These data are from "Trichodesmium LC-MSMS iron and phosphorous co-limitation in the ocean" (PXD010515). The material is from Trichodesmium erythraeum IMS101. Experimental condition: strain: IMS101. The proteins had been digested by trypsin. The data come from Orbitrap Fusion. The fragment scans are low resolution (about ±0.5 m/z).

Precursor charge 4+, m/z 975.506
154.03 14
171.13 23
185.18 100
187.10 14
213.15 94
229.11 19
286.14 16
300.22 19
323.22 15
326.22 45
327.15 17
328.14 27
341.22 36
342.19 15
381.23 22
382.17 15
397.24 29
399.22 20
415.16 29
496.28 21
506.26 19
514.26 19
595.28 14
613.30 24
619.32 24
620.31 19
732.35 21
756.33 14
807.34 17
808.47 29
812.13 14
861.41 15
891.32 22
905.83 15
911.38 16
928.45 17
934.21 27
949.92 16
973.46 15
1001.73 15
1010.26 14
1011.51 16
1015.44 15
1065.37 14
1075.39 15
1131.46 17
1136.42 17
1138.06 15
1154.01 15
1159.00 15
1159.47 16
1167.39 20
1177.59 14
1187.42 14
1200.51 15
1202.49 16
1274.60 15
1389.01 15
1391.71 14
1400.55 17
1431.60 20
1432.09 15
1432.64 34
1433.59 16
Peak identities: y4 506.26, y5 +L 619.32, y6 +L 732.35, y25^2+ 1431.60, b2 +LV 213.15, b3 +L 326.22, a2 185.18
ID: LVLVSVVEVVSEGQKPFHPEM(+15.99)TSSETVNQLLEETK
Assignment confidence: 0.90
Alternative assignments: n/a
PTMs: oxidation on M21; Calculated monoisotopic mass: 3897.9922 Da; Cleavages seen: 6 of 34; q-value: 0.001; Order taken from the database: L1-V2, V4-V10, S11-Q29, E32-K35